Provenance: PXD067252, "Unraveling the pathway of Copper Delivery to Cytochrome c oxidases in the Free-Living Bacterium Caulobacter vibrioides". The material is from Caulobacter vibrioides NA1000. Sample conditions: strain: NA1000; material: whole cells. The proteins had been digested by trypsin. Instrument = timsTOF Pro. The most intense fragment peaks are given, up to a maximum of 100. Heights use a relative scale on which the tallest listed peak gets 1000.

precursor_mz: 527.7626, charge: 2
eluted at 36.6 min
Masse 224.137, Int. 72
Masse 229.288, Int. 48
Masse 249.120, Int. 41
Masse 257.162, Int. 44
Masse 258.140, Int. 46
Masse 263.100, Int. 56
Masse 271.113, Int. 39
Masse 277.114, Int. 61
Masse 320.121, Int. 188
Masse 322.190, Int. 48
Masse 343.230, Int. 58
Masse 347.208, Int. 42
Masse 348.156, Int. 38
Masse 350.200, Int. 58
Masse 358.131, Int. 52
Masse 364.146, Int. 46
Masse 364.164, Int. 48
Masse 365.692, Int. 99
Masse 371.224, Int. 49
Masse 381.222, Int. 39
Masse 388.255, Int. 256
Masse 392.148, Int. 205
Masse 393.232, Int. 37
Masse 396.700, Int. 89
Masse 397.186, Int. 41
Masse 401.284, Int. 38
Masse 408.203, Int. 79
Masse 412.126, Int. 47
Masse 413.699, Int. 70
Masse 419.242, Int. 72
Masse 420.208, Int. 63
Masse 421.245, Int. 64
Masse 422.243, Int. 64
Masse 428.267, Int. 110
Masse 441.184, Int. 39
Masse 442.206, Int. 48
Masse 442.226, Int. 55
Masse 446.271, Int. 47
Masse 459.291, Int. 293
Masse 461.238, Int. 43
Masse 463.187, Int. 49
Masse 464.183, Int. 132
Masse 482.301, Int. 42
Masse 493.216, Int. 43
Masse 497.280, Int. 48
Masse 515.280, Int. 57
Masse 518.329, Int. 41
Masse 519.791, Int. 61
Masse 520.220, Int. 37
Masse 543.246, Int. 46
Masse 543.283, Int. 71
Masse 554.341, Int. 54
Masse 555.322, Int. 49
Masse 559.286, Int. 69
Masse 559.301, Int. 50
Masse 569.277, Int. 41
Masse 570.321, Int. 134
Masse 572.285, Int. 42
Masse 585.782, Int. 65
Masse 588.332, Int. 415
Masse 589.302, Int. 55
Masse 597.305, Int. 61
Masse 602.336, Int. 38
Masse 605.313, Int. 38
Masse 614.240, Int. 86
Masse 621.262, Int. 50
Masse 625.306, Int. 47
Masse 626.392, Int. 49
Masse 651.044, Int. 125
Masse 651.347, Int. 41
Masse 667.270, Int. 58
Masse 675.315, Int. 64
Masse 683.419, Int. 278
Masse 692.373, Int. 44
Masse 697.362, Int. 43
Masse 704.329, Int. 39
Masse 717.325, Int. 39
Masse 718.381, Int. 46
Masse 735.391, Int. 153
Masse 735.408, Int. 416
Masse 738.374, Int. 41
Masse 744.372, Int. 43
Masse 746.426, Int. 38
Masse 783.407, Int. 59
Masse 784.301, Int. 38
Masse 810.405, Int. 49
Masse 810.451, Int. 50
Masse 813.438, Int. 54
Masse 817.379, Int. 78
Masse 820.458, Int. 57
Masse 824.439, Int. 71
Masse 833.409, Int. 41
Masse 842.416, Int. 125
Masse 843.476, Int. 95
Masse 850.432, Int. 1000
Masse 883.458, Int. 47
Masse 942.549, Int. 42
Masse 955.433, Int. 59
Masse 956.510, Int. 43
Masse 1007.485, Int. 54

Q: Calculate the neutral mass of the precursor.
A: With 1.00728 as the proton mass, (m/z − 1.00728) × 2 = 1053.511 Da.

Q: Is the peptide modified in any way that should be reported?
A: The answer is no.

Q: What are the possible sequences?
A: GFDFEALQK - 99%

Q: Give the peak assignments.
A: 850.432 = y7; 735.408 = y6; 588.332 = y5; 459.291 = y4; 388.255 = y3; 320.121 = b3; 570.321 = y5-H2O; 667.270 = b6; 442.226 = EALQ internal; 371.224 = y3-NH3; 258.140 = y2-NH3; 718.381 = y6-NH3; 257.162 = y2-H2O; 461.238 = FEAL internal; 833.409 = y7-NH3; 348.156 = FEA internal